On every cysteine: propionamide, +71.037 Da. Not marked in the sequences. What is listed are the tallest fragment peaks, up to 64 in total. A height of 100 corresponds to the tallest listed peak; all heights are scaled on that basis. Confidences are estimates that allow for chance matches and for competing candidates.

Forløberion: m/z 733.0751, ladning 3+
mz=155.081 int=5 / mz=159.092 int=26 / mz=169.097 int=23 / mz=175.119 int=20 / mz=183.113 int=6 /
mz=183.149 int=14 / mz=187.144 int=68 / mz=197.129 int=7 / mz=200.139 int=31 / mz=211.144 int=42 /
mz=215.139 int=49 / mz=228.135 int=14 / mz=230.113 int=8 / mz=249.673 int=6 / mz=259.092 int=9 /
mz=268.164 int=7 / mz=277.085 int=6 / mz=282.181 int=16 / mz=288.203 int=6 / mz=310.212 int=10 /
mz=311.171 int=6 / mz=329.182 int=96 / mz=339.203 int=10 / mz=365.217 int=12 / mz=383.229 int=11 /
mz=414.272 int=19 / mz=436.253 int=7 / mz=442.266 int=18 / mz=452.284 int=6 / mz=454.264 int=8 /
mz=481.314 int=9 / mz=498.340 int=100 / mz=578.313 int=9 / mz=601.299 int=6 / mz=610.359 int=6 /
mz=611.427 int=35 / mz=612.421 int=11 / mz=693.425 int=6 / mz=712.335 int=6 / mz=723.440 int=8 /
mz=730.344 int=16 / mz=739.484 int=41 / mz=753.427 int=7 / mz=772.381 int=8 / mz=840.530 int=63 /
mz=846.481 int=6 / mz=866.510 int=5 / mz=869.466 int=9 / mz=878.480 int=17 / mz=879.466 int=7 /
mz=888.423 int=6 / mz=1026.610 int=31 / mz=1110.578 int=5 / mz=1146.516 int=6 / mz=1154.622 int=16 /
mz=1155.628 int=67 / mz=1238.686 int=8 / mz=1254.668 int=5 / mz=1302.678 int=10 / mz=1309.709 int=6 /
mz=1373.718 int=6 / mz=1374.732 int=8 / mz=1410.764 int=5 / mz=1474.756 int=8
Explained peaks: 175.119 is y1 +R; 288.203 is y2 +L; 498.340 is y4 +PL; 249.673 is y4²⁺; 611.427 is y5 +L; 739.484 is y6 +Q; 840.530 is y7 +T; 1026.610 is y8 +W; 1302.678 is y10 +M(+15.99)E; 1373.718 is y11 +A; 878.480 is y15²⁺; 215.139 is b2 +TL; 329.182 is b3 +N; 442.266 is b4 +I; 610.359 is b6 +PA; 723.440 is b7 +L; 481.314 is y4-NH3; 1238.686 is y10-CH4SO; 846.481 is y15-CH4SO²⁺; 869.466 is y15-H2O²⁺; 197.129 is b2-H2O; 311.171 is b3-H2O; 187.144 is a2; 414.272 is a4; 169.097 is internal PA; 183.149 is internal IP-CO; 200.139 is internal LN-CO; 211.144 is internal IP; 228.135 is internal LN; 230.113 is internal TQ; 277.085 is internal M(+15.99)E; 282.181 is internal IPA; 339.203 is internal QLP; 383.229 is internal PALT; 452.284 is internal QLPL; 454.264 is internal PALTA; 601.299 is internal PALTAM(+15.99); 159.092 is imm. W; 1374.732 is y11 M+1
Sequence: TLNIPALTAM(+15.99)EWTQLPLLR
ID confidence: near certain
Modified residues: oxidation on M10; Monoisotopic mass: 2196.1977 Da; Precursor mass error: +2.6 ppm; Protein: SCARB2 protein (SCARB2, A6QQP4); Protein positions: 135-153; Species: Bos taurus; Stretches of unproven order: T1-L2, P5-A6, M10-E11, P16-L17

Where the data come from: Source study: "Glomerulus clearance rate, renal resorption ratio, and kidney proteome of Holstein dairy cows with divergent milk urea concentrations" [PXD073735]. Species of origin: Bos taurus. The sample: strain: German Holstein; material: kidney cortex and medulla; medium: total mixed ration, 15% crude protein. Digested with trypsin. Source instrument: Q Exactive HF.